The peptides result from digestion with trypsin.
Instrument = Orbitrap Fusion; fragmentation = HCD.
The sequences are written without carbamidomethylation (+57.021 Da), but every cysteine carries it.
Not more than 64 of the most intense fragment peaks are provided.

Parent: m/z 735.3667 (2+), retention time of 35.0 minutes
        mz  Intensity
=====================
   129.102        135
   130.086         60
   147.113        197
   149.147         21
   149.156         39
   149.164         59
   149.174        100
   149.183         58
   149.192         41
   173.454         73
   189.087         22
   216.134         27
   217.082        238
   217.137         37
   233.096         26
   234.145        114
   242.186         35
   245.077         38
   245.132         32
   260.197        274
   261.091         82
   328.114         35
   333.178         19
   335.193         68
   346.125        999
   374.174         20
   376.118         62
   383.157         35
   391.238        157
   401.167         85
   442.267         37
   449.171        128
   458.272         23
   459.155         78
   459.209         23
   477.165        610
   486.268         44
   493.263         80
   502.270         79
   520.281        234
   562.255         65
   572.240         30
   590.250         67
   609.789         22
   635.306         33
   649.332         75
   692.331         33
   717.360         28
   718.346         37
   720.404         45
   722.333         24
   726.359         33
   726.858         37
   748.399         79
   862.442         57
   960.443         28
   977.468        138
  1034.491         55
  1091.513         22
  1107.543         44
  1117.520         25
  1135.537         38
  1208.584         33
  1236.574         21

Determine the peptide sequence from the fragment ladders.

Taking the precursor at m/z 735.3667 with its charge of 2+, we get a neutral mass of 1468.719 Da.

y ladder from the C-terminus, baseline water + proton = 19.018:
y1 147.113: +128.095 = K
y2 234.145: +87.032 = S
y3 335.193: +101.048 = T
y5 493.263: +158.070 = a mass that would fit A + S, or G + T
y7 722.333: +229.070 = a mass that would fit D + N
Beyond the last y ion, up to the whole peptide (MH+): 747.39 = an open gap

b ladder from the N-terminus, baseline proton = 1.007:
b? 486.268: +485.261 = an open gap
b? 649.332: +163.064 = Y
b? 748.399: +99.067 = V
b? 862.442: +114.043 = N
b? 977.468: +115.026 = D
b? 1034.491: +57.023 = G
b? 1135.537: +101.046 = T
Interval from the last b ion to the full peptide (MH+ less H2O): 316.18 = an open gap

Sequence with mass gaps: [gap 485.261]YVNDGTTSK.

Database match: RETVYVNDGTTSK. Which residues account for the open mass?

485.261: RETV, 485.260 by calculation
Peptide mass: 1468.716 Da (calculated).

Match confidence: near certain
Assigned peaks: {"147.113": "y(1)", "977.468": "b(8)", "129.102": "y(1)-H2O", "234.145": "y(2)", "493.263": "y(5)", "748.399": "b(6)", "649.332": "b(5)", "335.193": "y(3)", "130.086": "y(1)-NH3", "862.442": "b(7)", "1034.491": "b(9)", "720.404": "a(6)", "1107.543": "a(10)", "486.268": "b(4)", "1135.537": "b(10)", "726.858": "p-NH3++", "726.359": "p-H2O++", "960.443": "b(8)-NH3", "216.134": "y(2)-H2O", "1117.520": "b(10)-H2O", "722.333": "y(7)", "458.272": "a(4)", "609.789": "b(11)-H2O++"}